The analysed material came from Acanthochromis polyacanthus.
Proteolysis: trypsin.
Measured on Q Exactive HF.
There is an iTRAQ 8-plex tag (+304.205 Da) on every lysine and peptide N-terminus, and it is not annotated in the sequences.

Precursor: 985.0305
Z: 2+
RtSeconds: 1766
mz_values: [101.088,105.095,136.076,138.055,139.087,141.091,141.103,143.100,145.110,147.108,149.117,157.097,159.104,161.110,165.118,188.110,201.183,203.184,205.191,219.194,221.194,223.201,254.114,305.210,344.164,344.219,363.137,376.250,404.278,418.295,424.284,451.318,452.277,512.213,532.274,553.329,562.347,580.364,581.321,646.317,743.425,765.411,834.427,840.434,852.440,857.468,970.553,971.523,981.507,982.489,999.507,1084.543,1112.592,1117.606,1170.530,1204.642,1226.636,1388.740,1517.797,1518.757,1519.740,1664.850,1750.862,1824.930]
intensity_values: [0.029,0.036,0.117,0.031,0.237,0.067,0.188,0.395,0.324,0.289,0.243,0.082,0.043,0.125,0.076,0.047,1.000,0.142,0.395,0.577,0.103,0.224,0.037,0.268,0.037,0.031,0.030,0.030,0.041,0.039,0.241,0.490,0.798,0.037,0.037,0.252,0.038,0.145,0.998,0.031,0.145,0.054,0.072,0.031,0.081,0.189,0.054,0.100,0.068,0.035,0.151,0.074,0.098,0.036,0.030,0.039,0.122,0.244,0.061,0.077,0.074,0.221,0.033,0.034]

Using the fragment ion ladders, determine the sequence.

The neutral mass calculated from the precursor m/z 985.0305 and charge 2+ is 1968.046 Da.

y series, C-terminal end first, starting from the mass of water plus a proton (19.018):
y1 451.318: +432.300 = K(+304.21)
y2 580.364: +129.046 = E
y3 743.425: +163.061 = Y
y4 857.468: +114.043 = N
y5 970.553: +113.085 = L/I
y6 1117.606: +147.053 = F
y7 1204.642: +87.036 = S
y9 1388.740: +184.098 = a gap, perhaps P + S
y10 1517.797: +129.057 = E
Mass difference, last y ion to MH+: 451.26 = F with the terminal +304.21

b ladder as read from the N-terminus, with a proton (1.007) as the base:
b1 452.277: +451.270 = F with the terminal +304.21
b2 581.321: +129.044 = E
b4 765.411: +184.090 = a gap, perhaps P + S
b5 852.440: +87.029 = S
b6 999.507: +147.067 = F
b7 1112.592: +113.085 = L/I
b8 1226.636: +114.044 = N
b10 1518.757: +292.121 = a gap, perhaps E + Y
The gap from the last b ion to the whole peptide (MH+, less water) is 432.29, which corresponds to K(+304.21)

So far the sequence reads FE{184.090}SFLNYEK, with masses in place of the unread parts. L stands for leucine or isoleucine, which have the same mass.

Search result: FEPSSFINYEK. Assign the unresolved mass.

PS weighs 184.085, for the gap of 184.090.
Whole peptide: calculated 1968.045 Da, measured 1968.046.

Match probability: 0.99
Marked peaks:
451.318,y1
580.364,y2
743.425,y3
857.468,y4
970.553,y5
1117.606,y6
1204.642,y7
1388.740,y9
1517.797,y10
452.277,b1
581.321,b2
765.411,b4
852.440,b5
999.507,b6
1112.592,b7
1226.636,b8
1518.757,b10
562.347,y2-H2O
840.434,y4-NH3
834.427,b5-H2O
981.507,b6-H2O
424.284,a1
553.329,a2
532.274,internal-PSSFI
646.317,internal-PSSFIN
136.076,imm(Y)
305.210,intact tag